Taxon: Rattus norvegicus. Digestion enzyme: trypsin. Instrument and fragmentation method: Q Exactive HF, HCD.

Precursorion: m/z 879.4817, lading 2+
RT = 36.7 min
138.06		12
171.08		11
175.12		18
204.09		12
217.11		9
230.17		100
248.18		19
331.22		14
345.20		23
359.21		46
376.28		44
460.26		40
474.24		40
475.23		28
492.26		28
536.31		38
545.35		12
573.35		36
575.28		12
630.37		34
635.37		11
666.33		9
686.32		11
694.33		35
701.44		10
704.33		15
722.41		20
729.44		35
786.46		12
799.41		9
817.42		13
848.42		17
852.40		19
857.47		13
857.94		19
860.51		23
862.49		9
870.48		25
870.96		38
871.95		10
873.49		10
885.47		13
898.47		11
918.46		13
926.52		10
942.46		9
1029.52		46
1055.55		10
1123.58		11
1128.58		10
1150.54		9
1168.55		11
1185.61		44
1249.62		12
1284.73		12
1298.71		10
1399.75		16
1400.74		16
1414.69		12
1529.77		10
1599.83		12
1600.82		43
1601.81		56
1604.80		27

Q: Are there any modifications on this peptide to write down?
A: Yes (a TMT 6/10/11-plex tag on the N-terminus, carbamidomethylation on C11 and a TMT 6/10/11-plex tag on K12).

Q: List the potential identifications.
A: (tmt)-ETIGVGSYSVC(cam)K(tmt) (prob. 0.99)

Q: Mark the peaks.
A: y1 = 376.28, y2 = 536.31, y3 = 635.37, y4 = 722.41, y5 = 885.47, y7 = 1029.52, y9 = 1185.61, y10 = 1298.71, y11 = 1399.75, b1 = 359.21, b2 = 460.26, b3 = 573.35, b4 = 630.37, b5 = 729.44, b6 = 786.46, b7 = 873.49, b9 = 1123.58, a1 = 331.22, a3 = 545.35, a5 = 701.44, precursor-18^2 = 870.48, precursor-17^2 = 870.96, whole tag = 230.17
Probable co-eluting peptide: (tmt)-DTEELTYSVPYGR, 2+, precursor 879.94. Ions: y1 = 175.12, y4 = 492.26, b4 = 704.33, b5 = 817.42, b6 = 918.46, y8 = 942.46, y9 = 1055.55, b8 = 1168.55, y12 = 1414.69